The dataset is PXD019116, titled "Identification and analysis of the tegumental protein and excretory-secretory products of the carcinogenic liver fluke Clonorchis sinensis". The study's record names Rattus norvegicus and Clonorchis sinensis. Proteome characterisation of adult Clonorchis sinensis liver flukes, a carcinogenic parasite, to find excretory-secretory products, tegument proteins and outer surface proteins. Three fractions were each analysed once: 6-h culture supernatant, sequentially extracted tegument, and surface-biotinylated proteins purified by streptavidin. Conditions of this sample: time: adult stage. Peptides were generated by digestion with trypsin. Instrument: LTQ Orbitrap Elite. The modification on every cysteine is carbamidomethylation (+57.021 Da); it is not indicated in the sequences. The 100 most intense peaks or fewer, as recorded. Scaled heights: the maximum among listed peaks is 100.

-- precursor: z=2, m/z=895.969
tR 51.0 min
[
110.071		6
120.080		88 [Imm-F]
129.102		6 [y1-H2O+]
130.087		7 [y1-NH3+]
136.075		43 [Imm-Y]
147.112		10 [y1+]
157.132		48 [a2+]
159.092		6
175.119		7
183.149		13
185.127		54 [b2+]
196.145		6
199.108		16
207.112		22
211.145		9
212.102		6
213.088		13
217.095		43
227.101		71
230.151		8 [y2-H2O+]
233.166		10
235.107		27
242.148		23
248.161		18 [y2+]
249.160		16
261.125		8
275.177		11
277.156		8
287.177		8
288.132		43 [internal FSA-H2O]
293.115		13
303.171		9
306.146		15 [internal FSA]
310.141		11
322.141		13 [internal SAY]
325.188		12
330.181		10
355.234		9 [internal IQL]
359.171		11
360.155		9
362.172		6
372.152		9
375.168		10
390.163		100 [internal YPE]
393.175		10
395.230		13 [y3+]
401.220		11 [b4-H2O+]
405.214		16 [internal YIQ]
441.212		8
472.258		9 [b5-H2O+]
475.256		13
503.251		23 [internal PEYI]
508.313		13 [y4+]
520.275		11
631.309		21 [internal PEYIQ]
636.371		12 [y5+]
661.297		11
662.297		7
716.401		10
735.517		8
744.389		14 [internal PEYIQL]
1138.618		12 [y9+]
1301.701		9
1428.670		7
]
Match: ALFSAYPEYIQLFTK
Reliability: 99%
Modifications: none
Elemental formula: C88H127N17O23
Theoretical neutral mass: 1789.9291 Da
Bond coverage: 7 of 14
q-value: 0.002
Observed mass: 1789.923 Da